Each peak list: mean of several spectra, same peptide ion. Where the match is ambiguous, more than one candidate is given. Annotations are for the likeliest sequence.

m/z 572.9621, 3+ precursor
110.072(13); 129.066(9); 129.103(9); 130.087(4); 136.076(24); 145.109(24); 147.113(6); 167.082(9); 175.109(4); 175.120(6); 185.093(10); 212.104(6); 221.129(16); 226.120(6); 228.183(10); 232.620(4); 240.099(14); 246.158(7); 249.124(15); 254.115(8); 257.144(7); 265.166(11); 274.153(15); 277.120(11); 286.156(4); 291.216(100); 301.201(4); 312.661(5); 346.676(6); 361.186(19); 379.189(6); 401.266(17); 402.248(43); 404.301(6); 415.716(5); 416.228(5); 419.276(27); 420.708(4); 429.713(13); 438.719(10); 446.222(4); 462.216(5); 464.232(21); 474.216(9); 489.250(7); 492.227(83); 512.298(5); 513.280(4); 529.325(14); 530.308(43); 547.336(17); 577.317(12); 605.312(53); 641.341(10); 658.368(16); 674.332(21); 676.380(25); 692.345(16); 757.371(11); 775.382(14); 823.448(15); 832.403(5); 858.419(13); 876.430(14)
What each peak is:
tag ion 145.109
internal TF-CO 221.129
a1 246.158
internal TF 249.124
b1 274.153
internal FE 277.120
y1 291.216
b2 361.186
y2-H2O 401.266
y2-NH3 402.248
y2 419.276
a3 464.232
b3-H2O 474.216
b3 492.227
y7^2 513.280
y3-H2O 529.325
y3-NH3 530.308
y3 547.336
a4 577.317
b4 605.312
y4-H2O 658.368
b5-H2O 674.332
y4 676.380
b5 692.345
b6-H2O 775.382
y5 823.448
b7-H2O 876.430
Peptide: [+144.1021]-ESMISTTFEQQK[+144.1021]
P(correct): 99%
Modified residues: an iTRAQ 4-plex tag on the N-terminus and an iTRAQ 4-plex tag on K12 | Intensity explained: 70% | Order not fixed by the main ion series: none

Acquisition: organism=Plasmodium falciparum. The peptide ions were fragmented by HCD.